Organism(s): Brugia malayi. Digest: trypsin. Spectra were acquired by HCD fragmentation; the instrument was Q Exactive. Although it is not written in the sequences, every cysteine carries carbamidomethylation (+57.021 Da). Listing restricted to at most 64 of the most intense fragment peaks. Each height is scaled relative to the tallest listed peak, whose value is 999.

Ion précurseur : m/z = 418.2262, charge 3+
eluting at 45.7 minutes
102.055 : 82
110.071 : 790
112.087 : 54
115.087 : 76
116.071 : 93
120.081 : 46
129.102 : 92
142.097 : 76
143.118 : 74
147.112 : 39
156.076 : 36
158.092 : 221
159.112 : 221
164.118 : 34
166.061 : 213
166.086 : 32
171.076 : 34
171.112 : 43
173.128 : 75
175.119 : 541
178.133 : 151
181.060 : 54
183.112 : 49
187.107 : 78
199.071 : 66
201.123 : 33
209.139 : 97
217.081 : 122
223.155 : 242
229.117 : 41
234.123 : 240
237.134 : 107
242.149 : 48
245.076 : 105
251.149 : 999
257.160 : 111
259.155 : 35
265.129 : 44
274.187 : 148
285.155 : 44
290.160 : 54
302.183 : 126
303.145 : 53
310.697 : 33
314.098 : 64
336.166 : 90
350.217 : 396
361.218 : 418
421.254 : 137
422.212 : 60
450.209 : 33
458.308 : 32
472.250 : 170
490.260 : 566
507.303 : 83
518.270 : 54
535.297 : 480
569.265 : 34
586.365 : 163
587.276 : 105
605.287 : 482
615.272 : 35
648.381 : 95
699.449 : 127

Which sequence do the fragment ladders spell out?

Neutral precursor mass: 1251.657 Da, from m/z 418.2262 at charge 3+.

The y-ion series, read from the C-terminus, with a start of 19.018 (water plus a proton):
y1 175.119: +156.101 = R
y2 274.187: +99.068 = V
y3 361.218: +87.031 = S
y4 490.260: +129.042 = E
y5 605.287: +115.027 = D
Step from the final y ion to the whole peptide (MH+): 647.38 = a gap, left open

The b-ion series, read from the N-terminus, with a start of 1.007 (one proton):
b2 251.149: +250.142 = a gap consistent with H + L/I
b3 350.217: +99.068 = V
b4 421.254: +71.037 = A
b5 535.297: +114.043 = N
b6 648.381: +113.084 = L/I

The steps fix <250.142>VANLDESVR, where a mass stands for residues that they leave open. Read L as L or I.

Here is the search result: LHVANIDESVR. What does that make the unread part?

Gap 250.142 -> LH (250.143)
Total: 1251.657 Da calculated, 1251.657 Da from the precursor.

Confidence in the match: 99%
Annotated peaks:
251.149: b2
110.071: imm H
490.260: y4
175.119: y1
605.287: y5
535.297: b5
361.218: y3
350.217: b3
223.155: a2
159.112: internal SV-CO
158.092: y1-NH3
472.250: y4-H2O
274.187: y2
421.254: b4
217.081: internal ES
257.160: y2-NH3
237.134: internal HV
587.276: y5-H2O
245.076: internal DE
209.139: internal HV-CO
648.381: b6
507.303: a5
102.055: imm E
187.107: internal SV
143.118: internal VA-CO
199.071: internal ES-H2O
422.212: internal HVAN
518.270: b5-NH3
112.087: imm R-NH3
303.145: y5²⁺
285.155: internal VAN
171.112: internal VA
229.117: internal ID
201.123: internal ID-CO